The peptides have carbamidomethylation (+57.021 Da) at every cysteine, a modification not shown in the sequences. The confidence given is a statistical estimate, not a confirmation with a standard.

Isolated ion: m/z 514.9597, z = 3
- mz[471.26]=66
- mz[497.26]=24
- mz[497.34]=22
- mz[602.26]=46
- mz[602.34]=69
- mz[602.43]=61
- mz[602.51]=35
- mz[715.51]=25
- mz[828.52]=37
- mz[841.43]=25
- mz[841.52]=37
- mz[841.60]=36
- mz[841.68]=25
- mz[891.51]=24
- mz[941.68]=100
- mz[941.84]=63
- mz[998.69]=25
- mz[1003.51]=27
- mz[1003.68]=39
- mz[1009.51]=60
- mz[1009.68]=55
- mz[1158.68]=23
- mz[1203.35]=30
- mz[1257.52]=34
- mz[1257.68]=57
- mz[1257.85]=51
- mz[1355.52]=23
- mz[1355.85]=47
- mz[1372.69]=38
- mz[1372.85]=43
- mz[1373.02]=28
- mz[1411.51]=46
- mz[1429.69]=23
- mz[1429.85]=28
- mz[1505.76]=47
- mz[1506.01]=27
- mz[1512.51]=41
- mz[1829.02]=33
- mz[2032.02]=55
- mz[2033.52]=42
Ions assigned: 471.26 b8^2+, 497.26 b4-H2O, 602.34 y6, 715.51 y7 or b6, 828.52 y8 or b7, 941.68 b8, 998.69 b9
Call: FRPNVTILGVSPDK
ID confidence: high
Mods: none | Bond coverage: 2 of 13 | Neutral mass: 1541.857 Da | Order not shown by the fragments: F1-L8, V10-K14

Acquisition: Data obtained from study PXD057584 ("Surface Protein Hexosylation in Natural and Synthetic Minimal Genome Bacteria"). The study covers Mycoplasmoides genitalium G37 and Mycoplasma mycoides subsp. capri str. GM12. The sample: strain: JCVI-Syn3A; material: membrane-enriched cell fraction; genotype: synthetic minimal genome; medium: SP4 medium with 3 mg/mL maltose; time: stationary phase; extract: trypsin/Lys-C digest, C18 cleanup. Peptides were produced with trypsin as the protease. Tandem mass spectra were obtained on LTQ Orbitrap Velos Pro. Fragments were measured at unit resolution, so match them within 0.5 m/z.